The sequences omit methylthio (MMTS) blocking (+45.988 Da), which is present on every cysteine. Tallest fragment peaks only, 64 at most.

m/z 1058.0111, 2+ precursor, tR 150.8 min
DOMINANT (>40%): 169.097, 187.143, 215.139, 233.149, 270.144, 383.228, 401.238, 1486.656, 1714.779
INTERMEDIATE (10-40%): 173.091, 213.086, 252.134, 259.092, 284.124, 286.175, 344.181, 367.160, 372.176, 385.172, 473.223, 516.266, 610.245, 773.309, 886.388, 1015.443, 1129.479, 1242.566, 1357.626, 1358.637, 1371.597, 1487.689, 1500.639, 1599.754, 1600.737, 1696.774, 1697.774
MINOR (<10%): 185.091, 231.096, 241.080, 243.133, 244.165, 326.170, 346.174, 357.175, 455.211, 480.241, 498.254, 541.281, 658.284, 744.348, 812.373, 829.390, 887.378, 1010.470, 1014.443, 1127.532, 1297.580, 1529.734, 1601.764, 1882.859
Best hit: TLEEINELYHDEIDPATL
ID confidence: 99%
Not ruled out: none found
PTMs: none
Elemental formula: C93H143N21O35
Protein match: Inorganic phosphate transporter PHO84 (PHO84, P25297)
Protein positions: 549-566
Order not shown by the fragments: T1-L2, I5-E7, L8-Y9, H10-D11, P15-A16, T17-L18
Marked peaks: 1714.779: b14, 401.238: y4, 187.143: a2, 233.149: y2, 215.139: b2, 270.144: int PAT, 383.228: y4-18, 169.097: int PA, 1486.656: b12, 473.223: b4, 1599.754: b13, 284.124: int DPA, 259.092: int EE, 385.172: int DPAT, 252.134: int PAT-18, 213.086: int DP, 1697.774: b14-18 iso1, 173.091: int AT, 344.181: b3, 286.175: y3-18, 1358.637: b11 iso1, 372.176: int LEE, 1357.626: b11, 516.266: y5, 1696.774: b14-18, 498.254: y5-18, 829.390: b7, 1882.859: b16, 455.211: b4-18, 243.133: int LE, 812.373: b7-17, 1010.470: y9, 231.096: int EE-28, 357.175: int EIN, 326.170: b3-18, 185.091: int DP-28, 241.080: int EE-18

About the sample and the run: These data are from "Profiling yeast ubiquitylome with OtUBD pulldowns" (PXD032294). The analysed material came from Saccharomyces cerevisiae. The study tests an affinity resin built from a high-affinity ubiquitin-binding domain (OtUBD) for enriching ubiquitylated proteins from budding yeast lysates. One experiment compares OtUBD resin with a control resin under native and denaturing lysis. A second compares OtUBD-enriched ubiquitylomes of wild-type yeast with E3 ligase deletion strains (bre1Δ, pib1Δ) by label-free quantitation. Experimental condition: material: whole cell lysate, affinity pulldown eluate; medium: YPD; time: mid-exponential phase. Digestion was done with trypsin. Acquisition instrument: Q Exactive.